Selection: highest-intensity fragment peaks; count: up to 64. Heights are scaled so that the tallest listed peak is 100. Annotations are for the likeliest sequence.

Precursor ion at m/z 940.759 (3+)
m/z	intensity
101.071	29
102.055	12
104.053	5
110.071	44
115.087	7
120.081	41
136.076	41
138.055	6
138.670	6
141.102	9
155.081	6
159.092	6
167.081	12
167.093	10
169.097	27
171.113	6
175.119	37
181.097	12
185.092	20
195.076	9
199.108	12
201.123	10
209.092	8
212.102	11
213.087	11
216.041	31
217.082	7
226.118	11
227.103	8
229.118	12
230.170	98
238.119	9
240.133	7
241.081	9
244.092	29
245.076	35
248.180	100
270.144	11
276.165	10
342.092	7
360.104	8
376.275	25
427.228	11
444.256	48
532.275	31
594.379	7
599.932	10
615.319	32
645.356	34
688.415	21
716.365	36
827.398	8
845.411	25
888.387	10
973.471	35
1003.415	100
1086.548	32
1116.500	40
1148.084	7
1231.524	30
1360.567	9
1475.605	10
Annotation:
175.12	y1
276.17	y2
444.26	y4
615.32	y6
716.37	y7
845.41	y8
973.47	y9
1086.55	y10
532.28	b3
645.36	b4
888.39	b5
1003.42	b6
1116.50	b7
1231.52	b8
1360.57	b9
1475.61	b10
427.23	y4-NH3
827.40	y8-H2O
141.10	int. PA-CO
169.10	int. PA
201.12	int. DI-CO
212.10	int. NP
217.08	int. DE-CO
229.12	int. DI
244.09	int. DQ
245.08	int. DE
270.14	int. PAT
342.09	int. DED-H2O
360.10	int. DED
101.07	imm. Q
102.06	imm. E
104.05	imm. M
136.08	imm. Y
216.04	imm. Y(ph)
230.17	whole tag
Candidate: [TMT6plex]-MGNLY[Phospho]DIDEDQMLQETGNPATR
Probability: 0.99
Mods: a TMT 6/10/11-plex tag on the N-terminus and phosphorylation on Y5
Explained intensity: 68%
Bond coverage: 16 of 21
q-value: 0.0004
From protein: Glutamate receptor ionotropic, NMDA 2A (Grin2a, P35436)
Organism: Mus musculus
Precursor neutral mass: 2819.255 Da
Stretches of unproven order: M1-N3, Q11-M12, G17-N18, P19-A20

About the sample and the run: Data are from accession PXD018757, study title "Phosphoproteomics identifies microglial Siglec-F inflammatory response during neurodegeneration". Species sampled: Mus musculus. Sample conditions: method: TMT labelled, phosphopeptide enrichment, LC-MS/MS; extract: phosphotyrosine enrichment. Proteolysis: trypsin. The experiment used HCD for fragmentation.